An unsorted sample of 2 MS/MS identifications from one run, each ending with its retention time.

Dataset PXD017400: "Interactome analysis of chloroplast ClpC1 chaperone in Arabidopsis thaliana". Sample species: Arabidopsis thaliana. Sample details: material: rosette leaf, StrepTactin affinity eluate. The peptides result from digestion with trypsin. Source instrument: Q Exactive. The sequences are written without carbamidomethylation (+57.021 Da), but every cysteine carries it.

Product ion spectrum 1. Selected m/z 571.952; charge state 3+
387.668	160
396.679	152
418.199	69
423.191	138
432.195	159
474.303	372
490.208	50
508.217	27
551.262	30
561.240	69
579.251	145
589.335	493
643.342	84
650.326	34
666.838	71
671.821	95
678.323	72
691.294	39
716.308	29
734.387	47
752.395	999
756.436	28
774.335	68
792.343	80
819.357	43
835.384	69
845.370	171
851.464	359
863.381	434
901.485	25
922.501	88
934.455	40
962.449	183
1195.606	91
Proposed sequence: FHPHGDTAVYDSLVR (confidence 0.99)
Annotated peaks: b7-H2O++ (387.668), b7++ (396.679), b8-H2O++ (423.191), b8++ (432.195), y4 (474.303), internal PHGDT (508.217), internal PHGDTA (579.251), y5 (589.335), y12++ (666.838), b6 (691.294), y6-H2O (734.387), y6 (752.395), b7-H2O (774.335), b7 (792.343), a8 (835.384), b8-H2O (845.370), y7 (851.464), b8 (863.381), y8 (922.501), a9 (934.455), b9 (962.449), y11 (1195.606)
Recorded at 23.6 min

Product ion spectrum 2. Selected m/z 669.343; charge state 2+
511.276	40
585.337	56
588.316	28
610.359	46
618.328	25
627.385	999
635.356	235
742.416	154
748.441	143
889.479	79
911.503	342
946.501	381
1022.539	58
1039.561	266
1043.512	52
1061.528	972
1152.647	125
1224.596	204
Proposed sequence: LYDGFDPILER (confidence 0.99)
Annotated peaks: y5-NH3 (610.359), y5 (627.385), y6 (742.416), y7 (889.479), y8 (946.501), y9-H2O (1043.512), y9 (1061.528), y10 (1224.596)
Recorded at 35.5 min